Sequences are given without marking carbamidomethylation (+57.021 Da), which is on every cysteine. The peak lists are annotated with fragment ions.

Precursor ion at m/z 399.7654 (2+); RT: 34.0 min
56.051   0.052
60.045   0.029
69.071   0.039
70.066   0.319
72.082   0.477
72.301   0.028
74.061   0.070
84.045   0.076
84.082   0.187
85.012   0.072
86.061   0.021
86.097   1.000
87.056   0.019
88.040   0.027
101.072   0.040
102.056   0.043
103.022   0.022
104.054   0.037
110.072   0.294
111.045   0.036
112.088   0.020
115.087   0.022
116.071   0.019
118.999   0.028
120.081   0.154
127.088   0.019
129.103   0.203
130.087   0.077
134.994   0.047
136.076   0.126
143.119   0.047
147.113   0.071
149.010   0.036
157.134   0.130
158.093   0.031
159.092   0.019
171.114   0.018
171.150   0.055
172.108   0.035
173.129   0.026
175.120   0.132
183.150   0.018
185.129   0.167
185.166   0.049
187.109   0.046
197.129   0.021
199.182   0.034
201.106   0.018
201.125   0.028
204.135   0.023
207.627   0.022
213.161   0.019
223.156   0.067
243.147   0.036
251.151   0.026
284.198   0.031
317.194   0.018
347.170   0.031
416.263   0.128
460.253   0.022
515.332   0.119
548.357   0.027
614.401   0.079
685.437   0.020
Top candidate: not identified

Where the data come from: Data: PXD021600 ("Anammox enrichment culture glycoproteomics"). Organisms in this study: Candidatus Kuenenia stuttgartensis and Candidatus Brocadia sapporoensis. Sample conditions: material: enrichment culture biomass. The peptides come from proteins digested with trypsin. For these measurements the instrument was Q Exactive and fragmentation was done by HCD.